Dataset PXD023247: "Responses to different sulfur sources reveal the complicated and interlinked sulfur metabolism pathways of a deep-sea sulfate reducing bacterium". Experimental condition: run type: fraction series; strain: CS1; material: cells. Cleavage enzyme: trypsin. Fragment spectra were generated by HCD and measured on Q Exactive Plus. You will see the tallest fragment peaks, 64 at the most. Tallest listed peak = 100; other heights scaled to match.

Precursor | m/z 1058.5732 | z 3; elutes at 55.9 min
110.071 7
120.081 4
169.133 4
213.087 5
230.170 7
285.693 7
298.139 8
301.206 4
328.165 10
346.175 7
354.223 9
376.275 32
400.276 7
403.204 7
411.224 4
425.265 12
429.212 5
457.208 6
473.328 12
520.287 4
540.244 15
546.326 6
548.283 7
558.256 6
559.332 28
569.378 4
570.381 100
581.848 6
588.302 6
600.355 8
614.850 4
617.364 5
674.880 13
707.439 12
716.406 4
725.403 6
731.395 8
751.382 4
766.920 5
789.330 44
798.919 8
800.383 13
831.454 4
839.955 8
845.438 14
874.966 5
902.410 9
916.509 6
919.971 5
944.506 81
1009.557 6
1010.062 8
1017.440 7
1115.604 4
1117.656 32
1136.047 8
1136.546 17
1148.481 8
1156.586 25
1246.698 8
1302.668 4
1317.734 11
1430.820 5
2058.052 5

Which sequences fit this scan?
(tmt)-AVAEMGGVPDPFTLELAEPEALHPPK(tmt) (confident, 99%)

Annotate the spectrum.
110.071 = Imm-H, 120.081 = Imm-F, 213.087 = int PD, 230.170 = tag ion, 285.693 = y3^2+, 298.139 = int AEP, 301.206 = b1, 328.165 = int PFT-H2O, 346.175 = int PFT, 354.223 = y4^2+, 376.275 = y1, 400.276 = b2, 411.224 = int LAEP, 457.208 = int PDPF, 473.328 = y2, 548.283 = int PEALH, 558.256 = int PDPFT, 559.332 = y8^2+, 570.381 = y3, 588.302 = int PFTLE, 600.355 = b4, 614.850 = y9-H2O^2+, 707.439 = y4, 731.395 = b5, 845.438 = b7, 916.509 = a8, 944.506 = b8, 1009.557 = y16^2+, 1010.062 = y16^2+ iso1, 1115.604 = y18^2+, 1117.656 = y8, 1156.586 = b10, 1246.698 = y9, 1302.668 = b23^2+, 1317.734 = y10, 1430.820 = y11
Likely also present: (tmt)-K(tmt)FDIEAADTTQC(cam)WMDIPC(cam)EGGNR, 3+, precursor 1058.17. Ions: 403.204 = y4, 789.330 = y7, 902.410 = y8, 1017.440 = y9, 1148.481 = y10